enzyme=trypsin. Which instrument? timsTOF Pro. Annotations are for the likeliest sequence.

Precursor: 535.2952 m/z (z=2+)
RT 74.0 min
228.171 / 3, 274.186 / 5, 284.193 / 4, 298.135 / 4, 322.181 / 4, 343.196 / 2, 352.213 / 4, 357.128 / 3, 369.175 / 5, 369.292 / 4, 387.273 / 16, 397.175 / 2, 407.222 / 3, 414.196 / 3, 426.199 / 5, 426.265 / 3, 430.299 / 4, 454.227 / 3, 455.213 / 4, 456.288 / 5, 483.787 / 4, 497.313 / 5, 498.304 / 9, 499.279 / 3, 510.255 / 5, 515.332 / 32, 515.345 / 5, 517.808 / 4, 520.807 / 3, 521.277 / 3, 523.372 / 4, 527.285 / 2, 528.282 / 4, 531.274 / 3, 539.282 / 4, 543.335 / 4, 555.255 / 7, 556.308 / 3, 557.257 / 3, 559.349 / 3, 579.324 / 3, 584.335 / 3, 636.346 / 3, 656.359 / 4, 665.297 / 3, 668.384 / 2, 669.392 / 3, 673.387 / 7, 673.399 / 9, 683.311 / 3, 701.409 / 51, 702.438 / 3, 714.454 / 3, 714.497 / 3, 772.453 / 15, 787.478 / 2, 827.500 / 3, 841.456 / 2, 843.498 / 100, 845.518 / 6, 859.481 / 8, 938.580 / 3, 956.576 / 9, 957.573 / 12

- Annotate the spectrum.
  y2 274.186
y3 387.273
y4 515.332
y5 701.409
y6 772.453
y7 859.481
b3 298.135
b4 369.175
b5 555.255
b6 683.311
y4-NH3 498.304
y7-H2O 841.456
b6-H2O 665.297

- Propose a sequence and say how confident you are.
  1) (pyro)-QVSAWQLVR (confidence 0.99)
Apparently also in the isolation window: LLGLNELGLK (2+), giving y5 559.349, y6 673.387, y8 843.498, y9 956.576